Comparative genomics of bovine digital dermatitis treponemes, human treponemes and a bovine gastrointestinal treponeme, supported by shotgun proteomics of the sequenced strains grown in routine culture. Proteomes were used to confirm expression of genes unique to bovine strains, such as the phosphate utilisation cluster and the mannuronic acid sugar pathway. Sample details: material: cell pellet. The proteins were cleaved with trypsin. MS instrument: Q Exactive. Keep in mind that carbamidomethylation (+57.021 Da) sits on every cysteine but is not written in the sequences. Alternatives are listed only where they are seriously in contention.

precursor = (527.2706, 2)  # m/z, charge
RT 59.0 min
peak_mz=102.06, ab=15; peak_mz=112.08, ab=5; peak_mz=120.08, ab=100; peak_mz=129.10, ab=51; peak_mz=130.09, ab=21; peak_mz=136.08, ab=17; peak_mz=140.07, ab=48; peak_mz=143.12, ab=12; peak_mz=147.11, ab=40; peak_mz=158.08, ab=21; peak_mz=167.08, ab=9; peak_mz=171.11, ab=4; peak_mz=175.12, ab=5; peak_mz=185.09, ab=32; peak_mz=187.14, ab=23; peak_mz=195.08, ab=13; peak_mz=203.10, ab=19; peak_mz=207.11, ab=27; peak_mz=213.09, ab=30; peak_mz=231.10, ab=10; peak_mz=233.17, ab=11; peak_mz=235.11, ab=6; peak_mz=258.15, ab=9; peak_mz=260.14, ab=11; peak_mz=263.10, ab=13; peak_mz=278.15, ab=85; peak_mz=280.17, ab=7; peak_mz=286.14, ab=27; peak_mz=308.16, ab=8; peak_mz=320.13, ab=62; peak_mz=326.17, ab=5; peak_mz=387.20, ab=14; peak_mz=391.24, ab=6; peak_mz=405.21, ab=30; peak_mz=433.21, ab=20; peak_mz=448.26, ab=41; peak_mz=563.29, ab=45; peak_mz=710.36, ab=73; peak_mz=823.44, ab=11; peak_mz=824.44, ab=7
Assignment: ETIFDGIMK
Confidence: firm
Mods: none; Formula: C47H76N10O15S; Explained intensity: 71%; Backbone bonds with an ion: 7 of 8; Residues whose order the peaks leave open: E1-T2
Fragment matches:
120.08: immonium F
278.15: y(2)
710.36: y(6)
320.13: internal FDG
129.10: y(1)-H2O
563.29: y(5)
448.26: y(4)
147.11: y(1)
213.09: b(2)-H2O
286.14: internal DGI
130.09: y(1)-NH3
433.21: internal IFDG
203.10: a(2)
102.06: a(1)
263.10: internal FD
143.12: internal GI-CO
260.14: y(2)-H2O
823.44: y(7)
231.10: b(2)
391.24: y(3)
235.11: internal FD-CO
326.17: b(3)-H2O
171.11: internal GI